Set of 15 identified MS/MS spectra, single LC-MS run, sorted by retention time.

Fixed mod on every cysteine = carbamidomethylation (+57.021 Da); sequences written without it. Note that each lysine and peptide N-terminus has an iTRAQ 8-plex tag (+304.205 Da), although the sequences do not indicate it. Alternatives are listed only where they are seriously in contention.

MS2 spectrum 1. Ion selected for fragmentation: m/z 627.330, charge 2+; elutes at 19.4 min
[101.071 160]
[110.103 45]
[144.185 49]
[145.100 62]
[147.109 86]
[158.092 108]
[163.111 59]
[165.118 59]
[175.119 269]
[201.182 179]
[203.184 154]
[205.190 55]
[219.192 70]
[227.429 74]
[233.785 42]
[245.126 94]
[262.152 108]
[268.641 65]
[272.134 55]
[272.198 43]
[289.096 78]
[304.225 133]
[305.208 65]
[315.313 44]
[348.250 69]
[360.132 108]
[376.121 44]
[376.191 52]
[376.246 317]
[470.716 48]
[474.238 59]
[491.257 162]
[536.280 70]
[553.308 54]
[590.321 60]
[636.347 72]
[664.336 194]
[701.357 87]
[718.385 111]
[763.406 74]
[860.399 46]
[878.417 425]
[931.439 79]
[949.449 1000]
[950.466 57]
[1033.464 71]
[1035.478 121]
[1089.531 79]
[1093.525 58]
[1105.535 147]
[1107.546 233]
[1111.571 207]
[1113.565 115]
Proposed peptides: {"ACQVTQSR": "99%"}
Peak labels:
ion	m/z
immonium Q	101.071
y1-17	158.092
y1	175.119
y2-17	245.126
y2	262.152
a1	348.250
b1	376.246
y4-17	474.238
y4	491.257
b2	536.280
y5	590.321
a3	636.347
b3	664.336
y6-17	701.357
y6	718.385
b4	763.406
y7-18	860.399
y7	878.417

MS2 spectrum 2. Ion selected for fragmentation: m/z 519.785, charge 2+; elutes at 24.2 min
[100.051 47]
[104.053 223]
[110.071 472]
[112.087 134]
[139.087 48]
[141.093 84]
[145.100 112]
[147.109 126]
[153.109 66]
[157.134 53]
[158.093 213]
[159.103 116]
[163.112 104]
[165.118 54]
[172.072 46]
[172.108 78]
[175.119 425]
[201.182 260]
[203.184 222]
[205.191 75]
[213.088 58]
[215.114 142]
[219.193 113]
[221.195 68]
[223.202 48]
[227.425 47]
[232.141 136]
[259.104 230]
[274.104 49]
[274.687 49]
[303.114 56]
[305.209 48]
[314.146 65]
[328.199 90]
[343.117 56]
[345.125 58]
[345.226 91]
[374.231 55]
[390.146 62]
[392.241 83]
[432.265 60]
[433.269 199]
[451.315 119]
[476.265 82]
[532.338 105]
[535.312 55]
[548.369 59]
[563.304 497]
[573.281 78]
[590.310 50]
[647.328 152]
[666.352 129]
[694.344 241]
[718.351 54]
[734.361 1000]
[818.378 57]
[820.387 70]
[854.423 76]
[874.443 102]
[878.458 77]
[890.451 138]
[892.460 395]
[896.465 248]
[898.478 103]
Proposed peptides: {"SGNMLGR": "99%"}
Species: Capra hircus
Peak labels:
ion	m/z
immonium M	104.053
immonium R-17	112.087
y1-17	158.093
y1	175.119
y2-17	215.114
y2	232.141
int(GNM)	303.114
y3-17	328.199
y3	345.226
b1	392.241
y4	476.265
a3	535.312
b3	563.304
y5-17	573.281
y5	590.310
y6	647.328
a4	666.352
b4	694.344

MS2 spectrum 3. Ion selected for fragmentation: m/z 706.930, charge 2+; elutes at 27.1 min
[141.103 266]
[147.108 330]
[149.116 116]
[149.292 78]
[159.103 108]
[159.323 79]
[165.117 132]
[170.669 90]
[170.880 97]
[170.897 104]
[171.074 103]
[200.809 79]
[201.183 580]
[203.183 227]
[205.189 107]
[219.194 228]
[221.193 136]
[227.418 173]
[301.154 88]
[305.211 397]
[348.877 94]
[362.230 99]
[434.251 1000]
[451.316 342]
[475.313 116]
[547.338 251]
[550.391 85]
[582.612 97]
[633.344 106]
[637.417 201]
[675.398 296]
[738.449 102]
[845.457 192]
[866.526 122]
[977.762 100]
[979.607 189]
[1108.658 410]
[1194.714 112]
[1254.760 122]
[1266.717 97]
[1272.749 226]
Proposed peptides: {"EIQTSVK": "98%"}
Peak labels:
ion	m/z
cleaved tag	305.211
b1	434.251
y1	451.316
b2	547.338
y2	550.391
y3	637.417
b3	675.398
b5-18	845.457
y5	866.526
y6	979.607

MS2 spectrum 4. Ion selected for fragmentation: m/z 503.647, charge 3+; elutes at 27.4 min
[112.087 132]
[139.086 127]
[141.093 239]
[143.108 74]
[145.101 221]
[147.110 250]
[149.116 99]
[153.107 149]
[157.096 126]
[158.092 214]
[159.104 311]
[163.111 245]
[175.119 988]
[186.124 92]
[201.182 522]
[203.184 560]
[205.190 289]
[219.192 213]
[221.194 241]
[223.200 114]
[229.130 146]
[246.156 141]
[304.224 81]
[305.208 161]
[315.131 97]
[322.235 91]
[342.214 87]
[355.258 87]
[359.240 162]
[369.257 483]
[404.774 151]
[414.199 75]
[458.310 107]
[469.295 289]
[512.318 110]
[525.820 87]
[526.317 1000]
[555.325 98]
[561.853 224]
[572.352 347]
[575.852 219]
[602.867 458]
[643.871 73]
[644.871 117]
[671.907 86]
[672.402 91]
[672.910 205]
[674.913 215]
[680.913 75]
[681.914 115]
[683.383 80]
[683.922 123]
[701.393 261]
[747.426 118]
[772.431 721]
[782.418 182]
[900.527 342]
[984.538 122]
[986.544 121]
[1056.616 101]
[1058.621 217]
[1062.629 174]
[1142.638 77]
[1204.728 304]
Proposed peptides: {"KAENVLAR": "99%"}
Peak labels:
ion	m/z
immonium R-17	112.087
y1-17	158.092
y1	175.119
y2-17	229.130
y2	246.156
int(AEN)	315.131
y3-17	342.214
y3	359.240
b1(2+)	369.257
b2(2+)	404.774
int(AENV)	414.199
y4	458.310
b3(2+)	469.295
b4(2+)	526.317
y5-17	555.325
y5	572.352
b5(2+)	575.852
y6-18	683.383
y6	701.393
y7	772.431

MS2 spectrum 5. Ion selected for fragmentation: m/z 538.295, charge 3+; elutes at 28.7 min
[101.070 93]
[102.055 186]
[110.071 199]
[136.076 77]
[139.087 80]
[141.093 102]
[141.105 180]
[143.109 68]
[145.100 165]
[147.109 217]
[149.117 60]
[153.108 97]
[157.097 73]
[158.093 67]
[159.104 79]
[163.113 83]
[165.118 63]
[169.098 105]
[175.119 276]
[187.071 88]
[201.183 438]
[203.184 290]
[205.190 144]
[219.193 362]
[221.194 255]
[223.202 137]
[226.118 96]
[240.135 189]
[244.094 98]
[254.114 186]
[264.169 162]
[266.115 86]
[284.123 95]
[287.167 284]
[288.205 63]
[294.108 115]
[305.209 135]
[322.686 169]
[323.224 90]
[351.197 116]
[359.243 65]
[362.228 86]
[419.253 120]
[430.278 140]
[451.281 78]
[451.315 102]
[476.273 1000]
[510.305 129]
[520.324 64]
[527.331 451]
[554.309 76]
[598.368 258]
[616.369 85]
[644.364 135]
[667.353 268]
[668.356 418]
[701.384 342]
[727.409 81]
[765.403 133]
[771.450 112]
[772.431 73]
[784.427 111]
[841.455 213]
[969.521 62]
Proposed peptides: {"GGGPAGAGGEAPAALR": "99%"}
Species: Capra hircus
Peak labels:
ion	m/z
immonium E	102.055
y1-17	158.093
y1	175.119
int(GPA)	226.118
int(APA)	240.135
int(GGE)	244.094
y5(2+)	264.169
y2	288.205
y3	359.243
b1	362.228
b2	419.253
y4	430.278
b3	476.273
y5-17	510.305
y5	527.331
y6	598.368
a5	616.369
b5	644.364
b6	701.384
y7	727.409
b7	772.431
y8	784.427
y9	841.455
y11	969.521

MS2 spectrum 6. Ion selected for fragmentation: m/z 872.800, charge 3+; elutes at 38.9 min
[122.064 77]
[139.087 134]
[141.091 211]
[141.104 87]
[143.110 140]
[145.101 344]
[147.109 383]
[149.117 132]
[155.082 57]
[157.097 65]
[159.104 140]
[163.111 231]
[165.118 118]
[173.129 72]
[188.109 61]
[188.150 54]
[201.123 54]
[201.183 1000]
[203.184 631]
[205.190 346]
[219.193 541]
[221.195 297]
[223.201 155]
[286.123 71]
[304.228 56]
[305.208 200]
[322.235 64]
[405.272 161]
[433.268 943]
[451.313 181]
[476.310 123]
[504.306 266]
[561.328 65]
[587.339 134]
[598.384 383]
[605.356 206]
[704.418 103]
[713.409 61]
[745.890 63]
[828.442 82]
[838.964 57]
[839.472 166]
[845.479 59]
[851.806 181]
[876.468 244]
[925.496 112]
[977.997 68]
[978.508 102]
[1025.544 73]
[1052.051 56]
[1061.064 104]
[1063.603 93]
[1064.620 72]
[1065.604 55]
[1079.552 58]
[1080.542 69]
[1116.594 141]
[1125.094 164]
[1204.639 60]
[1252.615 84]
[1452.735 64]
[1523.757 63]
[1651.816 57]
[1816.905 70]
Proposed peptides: {"QATVGDINTERPGM(ox)LDFK": "99%"}
Species: Capra hircus
Peak labels:
ion	m/z
cleaved tag	305.208
a1	405.272
b1	433.268
y1	451.313
a2	476.310
b2	504.306
b3-18	587.339
y2	598.384
b3	605.356
b4	704.418
y3	713.409
b6	876.468
y7-64	1063.603
b9	1204.639

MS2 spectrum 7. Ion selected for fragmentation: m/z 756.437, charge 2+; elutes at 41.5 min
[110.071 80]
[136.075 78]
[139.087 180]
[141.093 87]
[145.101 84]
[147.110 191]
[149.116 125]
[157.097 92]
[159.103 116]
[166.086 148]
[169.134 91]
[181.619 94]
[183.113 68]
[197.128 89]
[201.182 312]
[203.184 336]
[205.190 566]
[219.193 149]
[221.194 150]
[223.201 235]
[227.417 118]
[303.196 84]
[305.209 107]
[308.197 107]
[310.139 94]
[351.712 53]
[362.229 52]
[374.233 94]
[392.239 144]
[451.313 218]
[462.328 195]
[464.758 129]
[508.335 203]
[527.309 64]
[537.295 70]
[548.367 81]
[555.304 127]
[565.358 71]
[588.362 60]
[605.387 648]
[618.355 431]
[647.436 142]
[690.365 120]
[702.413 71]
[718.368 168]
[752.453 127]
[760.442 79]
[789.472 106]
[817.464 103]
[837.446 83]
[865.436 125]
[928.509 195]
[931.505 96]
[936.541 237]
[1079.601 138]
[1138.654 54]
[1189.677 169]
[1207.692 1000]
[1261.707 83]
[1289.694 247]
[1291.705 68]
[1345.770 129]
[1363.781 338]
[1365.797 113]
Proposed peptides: {"SYYFPVK": "90%"}
Species: Capra hircus
Peak labels:
ion	m/z
immonium Y	136.075
cleaved tag	305.209
b1	392.239
y1	451.313
a2	527.309
b2-18	537.295
b2	555.304
y3	647.436
b3	718.368
b4	865.436

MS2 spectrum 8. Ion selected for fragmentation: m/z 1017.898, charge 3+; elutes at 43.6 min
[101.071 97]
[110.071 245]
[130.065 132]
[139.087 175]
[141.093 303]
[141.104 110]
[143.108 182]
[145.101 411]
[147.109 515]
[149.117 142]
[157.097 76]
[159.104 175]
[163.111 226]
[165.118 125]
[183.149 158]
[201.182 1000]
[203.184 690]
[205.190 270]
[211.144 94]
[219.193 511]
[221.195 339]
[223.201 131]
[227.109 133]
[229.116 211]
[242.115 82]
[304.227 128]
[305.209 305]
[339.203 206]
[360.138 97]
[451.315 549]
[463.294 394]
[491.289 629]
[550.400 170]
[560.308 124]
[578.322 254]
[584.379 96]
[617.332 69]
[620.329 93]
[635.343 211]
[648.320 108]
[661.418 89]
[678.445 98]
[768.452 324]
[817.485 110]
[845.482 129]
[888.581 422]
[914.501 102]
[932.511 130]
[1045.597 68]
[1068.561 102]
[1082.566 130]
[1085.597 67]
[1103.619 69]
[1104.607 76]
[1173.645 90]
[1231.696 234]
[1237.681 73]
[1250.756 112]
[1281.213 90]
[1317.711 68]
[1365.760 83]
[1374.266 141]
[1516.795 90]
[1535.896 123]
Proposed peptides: {"WSGPLSLQEVDERPQHPLQVK": "99%"}
Peak labels:
ion	m/z
immonium Q	101.071
immonium H	110.071
int(SGP)	242.115
int(PLQ)	339.203
y1	451.315
a1	463.294
b1	491.289
b2-18	560.308
b2	578.322
b3-18	617.332
b3	635.343
y3-17	661.418
y3	678.445
y10(2+)	768.452
a5	817.485
b5	845.482
y5	888.581
b6-18	914.501
b6	932.511
b7	1045.597
b16(2+)	1082.566
b8	1173.645
y19(2+)	1237.681
y8	1250.756
y20(2+)	1281.213
b11	1516.795
y10	1535.896

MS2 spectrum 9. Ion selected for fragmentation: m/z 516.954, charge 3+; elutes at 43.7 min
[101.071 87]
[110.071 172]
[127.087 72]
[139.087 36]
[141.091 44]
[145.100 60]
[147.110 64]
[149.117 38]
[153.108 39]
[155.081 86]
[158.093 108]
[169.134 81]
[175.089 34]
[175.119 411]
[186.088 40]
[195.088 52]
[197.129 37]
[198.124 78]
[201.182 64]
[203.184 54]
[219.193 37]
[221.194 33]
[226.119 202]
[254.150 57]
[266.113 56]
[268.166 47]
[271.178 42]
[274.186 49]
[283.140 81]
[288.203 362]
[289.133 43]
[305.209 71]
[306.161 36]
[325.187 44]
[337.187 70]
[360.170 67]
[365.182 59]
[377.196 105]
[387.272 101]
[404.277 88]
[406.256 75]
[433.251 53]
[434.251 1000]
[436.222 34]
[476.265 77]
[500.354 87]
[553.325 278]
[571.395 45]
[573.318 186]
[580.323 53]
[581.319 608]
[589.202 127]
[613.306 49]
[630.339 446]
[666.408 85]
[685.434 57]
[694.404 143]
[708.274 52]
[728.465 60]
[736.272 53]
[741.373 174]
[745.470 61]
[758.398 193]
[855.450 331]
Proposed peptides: {"EFLPQGPVAMR": "99%"}
Peak labels:
ion	m/z
immonium Q	101.071
int(GP-28)	127.087
int(GP)	155.081
y1-17	158.093
int(PV-28)	169.134
y1	175.119
int(QG)	186.088
int(PV)	197.129
int(PQ-28)	198.124
int(PQ)	226.119
int(GPV)	254.150
int(PVA)	268.166
int(PQG)	283.140
y2-17	289.133
y2	306.161
int(GPVA)	325.187
y3-17	360.170
y3	377.196
a1	406.256
b1	434.251
y4	476.265
a2	553.325
y5	573.318
b2	581.319
y6	630.339
a3	666.408
b3	694.404
y7-17	741.373
y7	758.398
y8	855.450

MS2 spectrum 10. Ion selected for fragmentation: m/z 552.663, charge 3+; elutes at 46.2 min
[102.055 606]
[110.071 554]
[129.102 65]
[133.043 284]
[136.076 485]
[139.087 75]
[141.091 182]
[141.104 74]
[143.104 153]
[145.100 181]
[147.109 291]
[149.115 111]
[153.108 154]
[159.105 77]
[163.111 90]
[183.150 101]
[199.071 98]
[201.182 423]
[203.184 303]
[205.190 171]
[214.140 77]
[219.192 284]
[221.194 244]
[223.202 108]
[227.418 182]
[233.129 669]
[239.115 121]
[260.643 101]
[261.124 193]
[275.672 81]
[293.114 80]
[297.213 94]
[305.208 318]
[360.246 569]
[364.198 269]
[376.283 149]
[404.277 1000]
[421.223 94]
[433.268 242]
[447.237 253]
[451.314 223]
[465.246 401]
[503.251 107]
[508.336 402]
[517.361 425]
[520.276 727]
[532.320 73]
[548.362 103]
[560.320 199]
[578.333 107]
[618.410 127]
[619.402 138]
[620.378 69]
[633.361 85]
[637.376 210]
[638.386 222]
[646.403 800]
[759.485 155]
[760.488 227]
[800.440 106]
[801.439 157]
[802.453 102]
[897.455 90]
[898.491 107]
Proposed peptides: {"VLELPYEGK": "99%"}
Peak labels:
ion	m/z
immonium E	102.055
immonium Y	136.076
cleaved tag	305.208
a1	376.283
b1	404.277
y1	451.314
y2	508.336
b2	517.361
a3	618.410
y3	637.376
b3	646.403
b4	759.485
y4	800.440

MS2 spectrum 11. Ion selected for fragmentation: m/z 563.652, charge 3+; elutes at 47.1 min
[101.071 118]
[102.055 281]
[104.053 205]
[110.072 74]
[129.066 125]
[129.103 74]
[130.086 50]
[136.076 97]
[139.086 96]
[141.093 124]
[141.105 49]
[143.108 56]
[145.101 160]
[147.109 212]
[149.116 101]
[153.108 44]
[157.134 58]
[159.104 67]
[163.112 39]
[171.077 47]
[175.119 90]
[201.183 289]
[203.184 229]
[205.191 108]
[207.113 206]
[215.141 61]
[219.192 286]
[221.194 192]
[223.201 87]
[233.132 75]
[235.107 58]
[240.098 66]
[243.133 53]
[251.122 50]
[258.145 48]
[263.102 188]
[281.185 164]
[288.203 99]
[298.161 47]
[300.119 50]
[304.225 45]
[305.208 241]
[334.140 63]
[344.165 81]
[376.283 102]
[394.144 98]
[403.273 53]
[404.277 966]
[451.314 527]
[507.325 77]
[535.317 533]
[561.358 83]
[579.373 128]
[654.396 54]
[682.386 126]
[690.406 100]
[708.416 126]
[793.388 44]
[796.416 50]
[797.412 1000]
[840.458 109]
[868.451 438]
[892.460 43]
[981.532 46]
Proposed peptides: {"VMFDALEQK": "99%"}
Peak labels:
ion	m/z
immonium Q	101.071
immonium E	102.055
immonium M	104.053
int(FD-28)	235.107
int(LE)	243.133
int(FD)	263.102
cleaved tag	305.208
int(FDA)	334.140
a1	376.283
b1	404.277
y1	451.314
a2	507.325
b2	535.317
y2-18	561.358
y2	579.373
a3	654.396
b3	682.386
y3-18	690.406
y3	708.416
b4	797.412
a5	840.458
b5	868.451
b6	981.532

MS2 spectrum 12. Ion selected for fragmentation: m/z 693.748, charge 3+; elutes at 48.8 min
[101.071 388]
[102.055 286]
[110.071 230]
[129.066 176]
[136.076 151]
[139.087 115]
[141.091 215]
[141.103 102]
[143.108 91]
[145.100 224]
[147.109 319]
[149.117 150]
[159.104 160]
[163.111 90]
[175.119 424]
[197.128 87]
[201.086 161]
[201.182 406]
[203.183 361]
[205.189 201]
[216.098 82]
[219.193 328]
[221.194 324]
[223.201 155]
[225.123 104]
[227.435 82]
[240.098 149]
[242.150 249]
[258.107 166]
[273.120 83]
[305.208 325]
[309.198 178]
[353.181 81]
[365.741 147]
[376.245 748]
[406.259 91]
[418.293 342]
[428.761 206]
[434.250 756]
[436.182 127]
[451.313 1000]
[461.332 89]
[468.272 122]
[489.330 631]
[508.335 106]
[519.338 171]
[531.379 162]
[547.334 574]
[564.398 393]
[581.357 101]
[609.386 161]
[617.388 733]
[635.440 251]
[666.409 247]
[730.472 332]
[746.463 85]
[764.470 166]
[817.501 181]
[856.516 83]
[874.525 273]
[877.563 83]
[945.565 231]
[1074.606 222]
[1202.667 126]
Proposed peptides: {"AIQLSGAEQLEALK": "99%"}
Peak labels:
ion	m/z
immonium Q	101.071
immonium E	102.055
int(SGA)	216.098
int(GAE-18)	240.098
int(GAE)	258.107
b1	376.245
y1	451.313
a2	461.332
b2	489.330
y2	564.398
b3	617.388
y3	635.440
b4	730.472
y4-18	746.463
y4	764.470
b5	817.501
b6-18	856.516
b6	874.525
y5	877.563
b7	945.565
b8	1074.606
b9	1202.667

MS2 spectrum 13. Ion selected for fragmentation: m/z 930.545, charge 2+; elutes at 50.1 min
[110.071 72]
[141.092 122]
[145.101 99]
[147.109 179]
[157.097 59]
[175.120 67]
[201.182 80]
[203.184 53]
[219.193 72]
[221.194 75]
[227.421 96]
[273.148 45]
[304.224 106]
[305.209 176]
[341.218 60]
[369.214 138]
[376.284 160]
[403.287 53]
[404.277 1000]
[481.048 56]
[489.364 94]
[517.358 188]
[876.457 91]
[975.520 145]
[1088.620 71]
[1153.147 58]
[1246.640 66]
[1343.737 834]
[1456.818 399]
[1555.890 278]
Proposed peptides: {"VLPSAIVQSVGVSSGR": "90%"}
Species: Capra hircus
Peak labels:
ion	m/z
int(VG)	157.097
y1	175.120
int(IVQ)	341.218
int(LPSA)	369.214
a1	376.284
b1	404.277
a2	489.364
b2	517.358
y9	876.457
y10	975.520
y11	1088.620
y14	1343.737
y15	1456.818

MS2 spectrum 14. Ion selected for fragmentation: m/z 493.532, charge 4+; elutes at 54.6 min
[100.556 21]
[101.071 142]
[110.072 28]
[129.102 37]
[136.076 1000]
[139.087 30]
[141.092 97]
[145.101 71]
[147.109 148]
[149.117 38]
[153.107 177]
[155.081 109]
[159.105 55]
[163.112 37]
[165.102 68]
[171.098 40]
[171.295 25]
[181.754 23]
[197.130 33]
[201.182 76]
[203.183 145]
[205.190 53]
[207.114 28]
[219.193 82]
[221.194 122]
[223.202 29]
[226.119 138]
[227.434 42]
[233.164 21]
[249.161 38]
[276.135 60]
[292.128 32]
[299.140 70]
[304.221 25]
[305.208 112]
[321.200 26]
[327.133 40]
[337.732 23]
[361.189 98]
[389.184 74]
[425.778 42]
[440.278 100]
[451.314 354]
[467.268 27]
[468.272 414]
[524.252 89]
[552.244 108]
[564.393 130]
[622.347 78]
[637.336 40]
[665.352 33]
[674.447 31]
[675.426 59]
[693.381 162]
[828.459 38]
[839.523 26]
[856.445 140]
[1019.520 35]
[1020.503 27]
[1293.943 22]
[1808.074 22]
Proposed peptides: {"YPGAYYIFQIK": "99%"}
Species: Capra hircus
Peak labels:
ion	m/z
immonium Q	101.071
immonium Y	136.076
int(PG)	155.081
int(PGA)	226.119
int(FQ)	276.135
int(GAY)	292.128
cleaved tag	305.208
int(YY)	327.133
a1	440.278
y1	451.314
b1	468.272
int(PGAYY)	552.244
y2	564.393
b3	622.347
y3-18	674.447
y3-17	675.426
b4	693.381
y4	839.523
b5	856.445

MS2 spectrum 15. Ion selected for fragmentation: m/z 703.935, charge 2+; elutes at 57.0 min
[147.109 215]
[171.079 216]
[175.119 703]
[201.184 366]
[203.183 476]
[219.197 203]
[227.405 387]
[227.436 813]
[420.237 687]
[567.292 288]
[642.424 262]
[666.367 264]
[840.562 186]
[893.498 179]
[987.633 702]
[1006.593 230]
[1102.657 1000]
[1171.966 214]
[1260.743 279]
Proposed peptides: {"DFVVGALILR": "99%"}
Peak labels:
ion	m/z
y1	175.119
b1	420.237
y6	642.424
b3	666.367
y8	840.562
b6	893.498
y9	987.633
b7	1006.593

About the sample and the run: The sample under study is from Capra hircus. Sample conditions: strain: Anhui white goat; material: ovary; itraq mix: prepubertal and pubertal ovaries. Enzymatic digestion was performed using trypsin. Data acquired on Q Exactive HF.